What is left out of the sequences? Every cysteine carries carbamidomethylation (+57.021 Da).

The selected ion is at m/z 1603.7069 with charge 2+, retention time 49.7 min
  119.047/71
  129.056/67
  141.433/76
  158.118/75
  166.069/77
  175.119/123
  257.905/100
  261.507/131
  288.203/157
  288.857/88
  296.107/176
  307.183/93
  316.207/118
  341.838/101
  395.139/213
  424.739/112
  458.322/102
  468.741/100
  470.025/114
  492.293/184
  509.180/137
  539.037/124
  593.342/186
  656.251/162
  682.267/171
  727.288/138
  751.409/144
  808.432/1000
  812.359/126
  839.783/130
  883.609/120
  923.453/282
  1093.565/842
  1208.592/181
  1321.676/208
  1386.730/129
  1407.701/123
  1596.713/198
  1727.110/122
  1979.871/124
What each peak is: 175.119 y1, 288.203 y2, 296.107 a2, 395.139 b3, 492.293 y4, 509.180 b4, 593.342 y5, 656.251 b5, 727.288 b6, 751.409 y7, 808.432 y8, 923.453 y9, 1093.565 y11, 1208.592 y12, 1321.676 y13, 1979.871 y19
Candidates:
1) CYANFALAGNSGPNGDCDIDGLDGGTTGFIR isolated at M+1 (confidence 0.85)
2) CYANFALAGNSGPDGDCDIDGLDGGTTGFIR (confidence 0.05)
Mods: only the fixed ones
Chemical formula: C134H201N39O49S2
Monoisotopic mass: 3204.3877 Da
Share of listed intensity explained: 61%
Bonds covered: 15 of 30
Precursor neutral mass: 3205.399 Da (M+1 peak)
Residues the ladder does not order: C1-A3, L7-G12, P13-D18, G21-L22, G25-T26, G28-F29

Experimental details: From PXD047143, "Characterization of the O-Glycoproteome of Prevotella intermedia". In terms of species, the sample is from Prevotella intermedia ATCC 25611 = DSM 20706. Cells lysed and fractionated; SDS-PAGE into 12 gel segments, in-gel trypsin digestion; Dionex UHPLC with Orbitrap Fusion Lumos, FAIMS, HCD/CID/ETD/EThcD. The sample: strain: ATCC 25611. Peptides were produced with trypsin as the protease. Acquired on Orbitrap Fusion Lumos.